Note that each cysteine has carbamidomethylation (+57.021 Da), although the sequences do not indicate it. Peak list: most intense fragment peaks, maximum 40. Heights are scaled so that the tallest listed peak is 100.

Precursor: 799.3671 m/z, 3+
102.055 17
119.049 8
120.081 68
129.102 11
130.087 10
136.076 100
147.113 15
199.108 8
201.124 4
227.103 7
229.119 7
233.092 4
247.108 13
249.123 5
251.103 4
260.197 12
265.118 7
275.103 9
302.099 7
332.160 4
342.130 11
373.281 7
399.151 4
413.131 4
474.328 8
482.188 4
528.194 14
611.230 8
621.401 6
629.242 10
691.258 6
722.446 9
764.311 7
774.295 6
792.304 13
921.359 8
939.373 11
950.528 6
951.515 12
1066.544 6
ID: TPEDGEYFVEYDGGN[Deamidated]TFTILK
Match probability: 95%
Formula: C109H154N22O39; Calculated monoisotopic mass: 2395.0744 Da; Intensity explained: 88%; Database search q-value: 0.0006
Fragment ions: immonium E (102.055), immonium F (120.081), y1-H2O (129.102), y1-NH3 (130.087), immonium Y (136.076), y1 (147.113), b2 (199.108), internal VE-CO (201.124), internal PE (227.103), internal VE (229.119), internal TF (249.123), y2 (260.197), internal EDG (302.099), internal PED (342.130), y3 (373.281), internal PEDG (399.151), y4 (474.328), b5-H2O (482.188), internal PEDGE (528.194), b6-H2O (611.230), y5 (621.401), b6 (629.242), internal PEDGEY (691.258), y6 (722.446), a7 (764.311), b7-H2O (774.295), b7 (792.304), b8-H2O (921.359), b8 (939.373), y9 (951.515), y10 (1066.544)

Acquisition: The sample was obtained from Rattus norvegicus. The study defines the protein composition of scent marks deposited by female rats and compares it with voided urine and clitoral gland extracts to identify the tissue origin of scent proteins. Samples come from Brown Norway and Wistar Han laboratory females and from wild-caught females, and were analysed by label-free quantitative proteomics. Conditions of this sample: method: nanoLC-MS/MS, data-dependent acquisition, label-free. Protein digestion was performed with trypsin.